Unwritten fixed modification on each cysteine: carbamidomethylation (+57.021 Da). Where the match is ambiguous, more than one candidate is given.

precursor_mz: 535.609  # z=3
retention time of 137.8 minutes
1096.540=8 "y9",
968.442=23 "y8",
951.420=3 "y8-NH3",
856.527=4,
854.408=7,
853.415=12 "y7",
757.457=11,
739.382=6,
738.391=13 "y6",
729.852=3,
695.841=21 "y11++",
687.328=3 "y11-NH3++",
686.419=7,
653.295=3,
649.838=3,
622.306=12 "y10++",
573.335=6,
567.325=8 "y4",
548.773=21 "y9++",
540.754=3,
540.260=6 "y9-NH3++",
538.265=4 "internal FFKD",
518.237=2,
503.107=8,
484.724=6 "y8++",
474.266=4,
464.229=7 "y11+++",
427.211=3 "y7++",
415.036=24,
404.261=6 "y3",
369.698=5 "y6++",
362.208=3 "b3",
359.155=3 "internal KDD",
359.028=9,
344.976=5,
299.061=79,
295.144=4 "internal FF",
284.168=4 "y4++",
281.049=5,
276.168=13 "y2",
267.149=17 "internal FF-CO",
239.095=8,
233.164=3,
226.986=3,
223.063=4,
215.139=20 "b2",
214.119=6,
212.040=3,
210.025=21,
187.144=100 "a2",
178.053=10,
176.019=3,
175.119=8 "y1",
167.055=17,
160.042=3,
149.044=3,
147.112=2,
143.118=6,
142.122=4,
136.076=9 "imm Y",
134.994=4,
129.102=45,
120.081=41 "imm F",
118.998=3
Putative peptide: TIFFKDDGNYKTR
Est. probability: 0.99
PTMs: none | Calculated mass: 1603.7995 Da | Share of listed intensity explained: 53% | Cleavages seen: 10 of 12

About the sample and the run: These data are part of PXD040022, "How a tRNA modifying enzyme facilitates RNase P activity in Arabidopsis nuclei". The material is from Nicotiana benthamiana. The study examines protein partners of Arabidopsis nuclear RNase P and RNase Z, focusing on the tRNA methyltransferase TRM1A. Tagged Arabidopsis TRM1A (CFP-HA) was transiently expressed in Nicotiana benthamiana leaves, alone or together with FLAG-tagged nuclear RNase Z (TRZ3), and co-purifying proteins were identified by immunoprecipitation and mass spectrometry in triplicate. Sample details: material: leaves; extract: immunoprecipitation. Cleaved with trypsin. MS instrument: Q Exactive.